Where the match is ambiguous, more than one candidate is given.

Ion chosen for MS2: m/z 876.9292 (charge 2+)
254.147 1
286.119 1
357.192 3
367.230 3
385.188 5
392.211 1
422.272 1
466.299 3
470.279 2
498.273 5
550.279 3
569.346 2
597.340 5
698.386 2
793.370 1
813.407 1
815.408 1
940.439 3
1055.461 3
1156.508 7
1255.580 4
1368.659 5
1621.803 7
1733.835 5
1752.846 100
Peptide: MPGVLVTDFNQ(deam)GTTSGK (confidence 60%) / MPGVLVTDFN(deam)QGTTSGK (confidence 40%)
Organism: Caulobacter vibrioides
Peak assignments under the best match: internal PGV at 254.15; b3 at 286.12; a4 at 357.19; internal PGVL at 367.23; b4 at 385.19; y4 at 392.21; internal PGVLV at 466.30; a5 at 470.28; b5 at 498.27; y6 at 550.28; a6 at 569.35; b6 at 597.34; b7 at 698.39; y8 at 793.37; b8 at 813.41; y9 at 940.44; y10 at 1055.46; y11 at 1156.51; y12 at 1255.58; y13 at 1368.66; y16 at 1621.80; p at 1752.85

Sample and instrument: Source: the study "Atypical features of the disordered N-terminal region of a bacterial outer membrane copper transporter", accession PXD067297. Derived from Caulobacter vibrioides NA1000. Sample conditions: strain: NA1000; medium: PYE. The proteins were cleaved with trypsin. Instrument = timsTOF Pro.